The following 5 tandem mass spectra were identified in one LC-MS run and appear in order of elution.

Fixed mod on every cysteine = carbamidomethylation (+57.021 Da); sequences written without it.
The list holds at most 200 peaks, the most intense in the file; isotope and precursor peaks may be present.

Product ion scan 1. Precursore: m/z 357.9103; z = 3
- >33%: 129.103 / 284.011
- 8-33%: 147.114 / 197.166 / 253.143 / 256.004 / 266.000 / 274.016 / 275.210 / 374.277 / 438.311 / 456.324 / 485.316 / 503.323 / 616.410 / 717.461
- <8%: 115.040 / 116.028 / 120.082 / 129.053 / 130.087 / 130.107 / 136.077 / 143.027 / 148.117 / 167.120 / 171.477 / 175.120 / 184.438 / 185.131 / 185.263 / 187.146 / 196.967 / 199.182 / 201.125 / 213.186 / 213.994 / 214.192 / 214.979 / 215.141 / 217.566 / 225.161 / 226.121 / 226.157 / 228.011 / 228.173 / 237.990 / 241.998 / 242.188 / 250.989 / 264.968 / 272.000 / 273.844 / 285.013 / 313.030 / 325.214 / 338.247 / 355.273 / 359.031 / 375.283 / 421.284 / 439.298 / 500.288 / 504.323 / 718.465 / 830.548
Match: KILTIEVKK [99%]
Backbone bonds with an ion: 7 of 8
Residues whose order the peaks leave open: K1-I2
Ions assigned: 129.10 y1-H2O, 130.09 y1-NH3, 130.11 y1-H2O 13C, 147.11 y1, 148.12 y1 13C, 214.19 a2, 225.16 b2-NH3, 242.19 b2, 275.21 y2, 338.25 b3-NH3, 355.27 b3, 374.28 y3, 375.28 y3 13C, 438.31 b4-H2O, 439.30 b4-NH3, 456.32 b4, 485.32 y4-H2O, 503.32 y4, 504.32 y4 13C, 616.41 y5, 717.46 y6, 718.47 y6 13C, 830.55 y7

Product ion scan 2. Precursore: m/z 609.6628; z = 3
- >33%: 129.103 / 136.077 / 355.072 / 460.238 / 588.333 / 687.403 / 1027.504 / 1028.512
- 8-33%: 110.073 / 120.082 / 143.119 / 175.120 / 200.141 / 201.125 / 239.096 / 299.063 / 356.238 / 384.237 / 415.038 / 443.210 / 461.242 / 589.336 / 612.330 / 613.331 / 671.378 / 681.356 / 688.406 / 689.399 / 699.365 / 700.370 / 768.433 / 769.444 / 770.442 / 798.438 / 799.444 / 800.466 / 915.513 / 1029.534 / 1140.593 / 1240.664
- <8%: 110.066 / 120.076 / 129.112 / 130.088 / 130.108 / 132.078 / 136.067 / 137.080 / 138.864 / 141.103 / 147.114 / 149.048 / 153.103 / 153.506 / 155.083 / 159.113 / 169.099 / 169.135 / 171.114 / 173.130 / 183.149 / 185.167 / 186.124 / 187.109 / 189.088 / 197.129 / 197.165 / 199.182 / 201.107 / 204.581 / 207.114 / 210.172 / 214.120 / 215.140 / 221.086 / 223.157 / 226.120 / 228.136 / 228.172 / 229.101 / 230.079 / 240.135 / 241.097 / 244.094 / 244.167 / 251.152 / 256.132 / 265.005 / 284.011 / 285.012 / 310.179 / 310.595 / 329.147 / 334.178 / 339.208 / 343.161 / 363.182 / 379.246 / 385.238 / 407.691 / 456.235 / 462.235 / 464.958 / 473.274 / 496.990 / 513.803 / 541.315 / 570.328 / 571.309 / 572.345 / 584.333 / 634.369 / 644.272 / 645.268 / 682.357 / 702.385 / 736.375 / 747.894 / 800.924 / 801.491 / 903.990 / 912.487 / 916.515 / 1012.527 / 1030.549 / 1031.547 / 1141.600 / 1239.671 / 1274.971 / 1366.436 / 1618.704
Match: RNIPMSVNDIVKPGMR [99%]
Backbone bonds with an ion: 12 of 15
Residues whose order the peaks leave open: R1-N2, P4-M5, G14-M15
Ions assigned: 129.11 a1, 136.08 b2^2, 155.08 int(PG), 159.11 int(SV-CO), 169.10 int(SV-H2O), 175.12 y1, 186.12 int(VN-CO), 187.11 int(SV), 200.14 int(NI-CO), 201.11 int(PM-CO), 214.12 int(VN), 228.14 int(NI), 228.17 int(VK), 229.10 int(PM), 230.08 int(ND), 329.15 int(VND), 343.16 int(NDI), 356.24 a3, 363.18 y3, 384.24 b3, 385.24 b3 13C, 443.21 y4-NH3, 460.24 y4, 461.24 y4 13C, 571.31 y5-NH3, 584.33 a5, 588.33 y5, 589.34 y5 13C, 612.33 b5, 613.33 b5 13C, 644.27 int(PMSVND), 681.36 b6-H2O, 682.36 b6-H2O 13C, 687.40 y6, 688.41 y6 13C, 699.37 b6, 700.37 b6 13C, 770.44 a7, 798.44 b7, 912.49 b8, 915.51 y8, 916.52 y8 13C, 1012.53 y9-NH3, 1027.50 b9, 1028.51 b9 13C, 1029.53 y9, 1140.59 b10, 1141.60 b10 13C, 1239.67 b11

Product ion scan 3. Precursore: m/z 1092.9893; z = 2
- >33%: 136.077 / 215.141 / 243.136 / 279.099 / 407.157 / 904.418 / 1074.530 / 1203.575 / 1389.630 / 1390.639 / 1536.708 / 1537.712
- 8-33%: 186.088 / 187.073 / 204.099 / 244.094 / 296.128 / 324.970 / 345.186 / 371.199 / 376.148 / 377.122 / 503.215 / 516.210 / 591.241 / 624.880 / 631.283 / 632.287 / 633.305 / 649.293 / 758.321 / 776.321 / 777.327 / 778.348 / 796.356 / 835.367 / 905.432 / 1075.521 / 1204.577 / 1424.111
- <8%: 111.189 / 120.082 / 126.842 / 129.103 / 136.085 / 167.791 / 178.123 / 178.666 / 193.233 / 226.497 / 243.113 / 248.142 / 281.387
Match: EIYDQFGEEGLKGGAGGTDGQG [90%]
Backbone bonds with an ion: 10 of 21
Residues whose order the peaks leave open: E1-I2, Y3-Q5, G7-E8, G10-L11, G13-A15, G16-T18, D19-G20, Q21-G22
Ions assigned: 120.08 imm F, 136.08 imm Y, 186.09 y2-H2O, 187.07 y2-NH3, 204.10 y2, 215.14 a2, 243.14 b2, 244.09 y3-NH3, 279.10 int(YD), 376.15 y4, 407.16 int(YDQ), 503.22 b4-H2O, 516.21 y6-H2O, 591.24 y7, 631.28 b5-H2O, 649.29 b5, 758.32 y10-H2O, 776.32 y10, 778.35 b6-H2O, 796.36 b6, 835.37 b7-H2O, 904.42 y11, 905.43 b18^2, 1074.53 y13, 1203.58 y14, 1204.58 y14 13C, 1389.63 y16, 1390.64 y16 13C, 1536.71 y17, 1537.71 y17 13C

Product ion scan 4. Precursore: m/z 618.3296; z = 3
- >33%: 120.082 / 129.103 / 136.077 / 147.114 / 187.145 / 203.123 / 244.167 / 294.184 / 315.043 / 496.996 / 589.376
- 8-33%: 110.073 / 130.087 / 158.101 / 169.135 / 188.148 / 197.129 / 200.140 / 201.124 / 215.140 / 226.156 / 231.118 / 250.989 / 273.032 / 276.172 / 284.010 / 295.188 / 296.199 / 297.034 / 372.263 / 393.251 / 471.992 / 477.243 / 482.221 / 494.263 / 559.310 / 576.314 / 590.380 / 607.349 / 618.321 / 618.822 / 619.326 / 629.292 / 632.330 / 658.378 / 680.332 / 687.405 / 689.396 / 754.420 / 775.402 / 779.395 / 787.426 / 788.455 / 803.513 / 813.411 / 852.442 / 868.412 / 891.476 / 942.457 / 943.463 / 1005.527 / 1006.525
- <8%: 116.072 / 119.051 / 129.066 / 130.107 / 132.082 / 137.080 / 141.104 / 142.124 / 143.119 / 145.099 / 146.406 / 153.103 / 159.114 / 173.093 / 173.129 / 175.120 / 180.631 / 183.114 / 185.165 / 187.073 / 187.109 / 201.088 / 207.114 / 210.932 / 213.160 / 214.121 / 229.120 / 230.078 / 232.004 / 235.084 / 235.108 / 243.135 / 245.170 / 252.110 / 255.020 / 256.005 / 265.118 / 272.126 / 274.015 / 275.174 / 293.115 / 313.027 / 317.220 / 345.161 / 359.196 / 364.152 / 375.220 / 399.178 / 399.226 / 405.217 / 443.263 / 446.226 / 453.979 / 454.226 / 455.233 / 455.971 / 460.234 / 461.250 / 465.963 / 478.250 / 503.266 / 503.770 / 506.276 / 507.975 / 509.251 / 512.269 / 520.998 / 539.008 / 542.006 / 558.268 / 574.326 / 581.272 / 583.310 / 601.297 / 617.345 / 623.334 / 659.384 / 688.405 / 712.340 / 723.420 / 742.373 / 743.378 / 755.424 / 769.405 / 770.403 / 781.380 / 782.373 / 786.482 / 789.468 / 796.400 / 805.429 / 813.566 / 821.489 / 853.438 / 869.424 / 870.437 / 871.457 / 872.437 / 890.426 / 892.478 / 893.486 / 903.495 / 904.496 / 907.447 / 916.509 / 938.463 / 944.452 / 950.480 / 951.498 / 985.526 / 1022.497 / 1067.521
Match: KFKEVAEAYEVLSDPK [85%] / FKEVAEAYEVLSDPKK [5%]
Backbone bonds with an ion: 9 of 15
Residues whose order the peaks leave open: K1-F2, K3-A8
Ions assigned, assuming the first: 120.08 imm F, 129.10 y1-H2O, 130.09 y1-NH3, 130.11 y1-H2O 13C, 136.08 imm Y, 137.08 imm Y 13C, 147.11 y1, 226.16 y2-H2O, 244.17 y2, 245.17 y2 13C, 272.13 int(AEA), 276.17 b2, 359.20 y3, 364.15 int(EAY), 405.22 int(FKE), 446.23 y4, 559.31 y5, 658.38 y6, 659.38 y6 13C, 769.41 y7-H2O, 770.40 y7-H2O 13C, 787.43 y7, 796.40 b14-H2O^2, 903.50 b8, 904.50 b8 13C, 950.48 y8

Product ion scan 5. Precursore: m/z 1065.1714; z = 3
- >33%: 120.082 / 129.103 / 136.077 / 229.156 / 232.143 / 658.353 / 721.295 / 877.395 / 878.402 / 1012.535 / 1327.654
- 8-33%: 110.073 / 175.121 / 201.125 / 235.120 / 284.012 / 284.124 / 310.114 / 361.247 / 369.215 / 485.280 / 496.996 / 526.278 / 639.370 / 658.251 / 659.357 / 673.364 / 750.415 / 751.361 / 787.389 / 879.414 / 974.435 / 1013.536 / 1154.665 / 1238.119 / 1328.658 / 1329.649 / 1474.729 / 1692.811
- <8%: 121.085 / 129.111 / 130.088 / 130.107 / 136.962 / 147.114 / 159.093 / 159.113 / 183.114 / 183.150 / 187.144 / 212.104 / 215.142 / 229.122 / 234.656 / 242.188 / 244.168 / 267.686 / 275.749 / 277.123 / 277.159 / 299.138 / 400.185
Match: RYTFHGDPHATFAAFFGGSNPFEIFFGR [90%]
Backbone bonds with an ion: 9 of 27
Residues whose order the peaks leave open: R1-D7, P8-A13, A14-F15, G17-N20, P21-E23
Ions assigned: 110.07 imm H, 120.08 imm F, 121.09 imm F 13C, 136.08 imm Y, 175.12 y1, 212.10 int(NP), 232.14 y2, 235.12 int(PH), 277.12 int(FE), 299.14 int(SNP), 526.28 y4, 639.37 y5, 751.36 b13^2, 877.40 b7, 878.40 b7 13C, 1012.54 y8, 1013.54 y8 13C, 1327.65 y12, 1328.66 y12 13C, 1474.73 y13, 1692.81 y15

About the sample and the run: Material from Homo sapiens was analysed. Fragmentation: HCD.